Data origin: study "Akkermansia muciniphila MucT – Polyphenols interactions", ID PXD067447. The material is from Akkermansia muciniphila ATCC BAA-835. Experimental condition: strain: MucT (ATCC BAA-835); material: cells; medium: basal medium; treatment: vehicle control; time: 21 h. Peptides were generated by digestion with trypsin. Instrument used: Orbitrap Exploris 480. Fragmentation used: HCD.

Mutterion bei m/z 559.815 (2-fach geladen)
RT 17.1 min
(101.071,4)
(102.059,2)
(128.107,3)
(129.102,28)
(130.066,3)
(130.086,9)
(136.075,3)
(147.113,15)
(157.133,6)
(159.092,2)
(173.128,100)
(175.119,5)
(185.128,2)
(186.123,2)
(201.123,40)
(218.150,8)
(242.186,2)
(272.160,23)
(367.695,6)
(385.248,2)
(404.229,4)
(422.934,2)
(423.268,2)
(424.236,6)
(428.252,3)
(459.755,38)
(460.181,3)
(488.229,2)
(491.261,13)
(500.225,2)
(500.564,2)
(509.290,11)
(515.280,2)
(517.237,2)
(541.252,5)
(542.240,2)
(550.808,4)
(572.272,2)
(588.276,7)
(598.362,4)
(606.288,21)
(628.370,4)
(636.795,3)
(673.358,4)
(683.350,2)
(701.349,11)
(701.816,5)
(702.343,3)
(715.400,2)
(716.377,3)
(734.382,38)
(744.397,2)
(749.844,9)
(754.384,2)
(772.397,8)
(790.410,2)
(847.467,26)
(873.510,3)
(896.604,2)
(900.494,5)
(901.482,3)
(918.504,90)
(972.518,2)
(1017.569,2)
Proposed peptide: TVALKDSWAK 99%
Modified residues: none | Share of listed intensity explained: 84% | Backbone bonds with an ion: 9 of 9 | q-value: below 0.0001 | Protein match: Glutamine--tRNA ligase (glnS, B2UNE7) | Position in protein: 547-556 | Neutral mass: 1117.615 Da | Order not shown by the fragments: none
Marked peaks: 173.128 a2, 918.504 y8, 201.123 b2, 459.755 y8++, 734.382 y6, 129.102 y1-H2O, 847.467 y7, 272.160 b3, 606.288 y5, 147.113 y1, 491.261 y4, 509.290 y9++, 130.086 y1-NH3, 218.150 y2, 588.276 y5-H2O, 424.236 y7++, 157.133 internal-AL-CO, 367.695 y6++, 900.494 y8-H2O, 404.229 y3, 550.808 precursor-H2O++, 628.370 b6, 901.482 b8, 716.377 y6-H2O, 428.252 internal-ALKD, 460.181 internal-DSWA, 715.400 b7, 972.518 b9, 385.248 b4, 185.128 internal-AL, 1017.569 y9, 517.237 internal-KDSW, 159.092 Imm-W, 242.186 internal-LK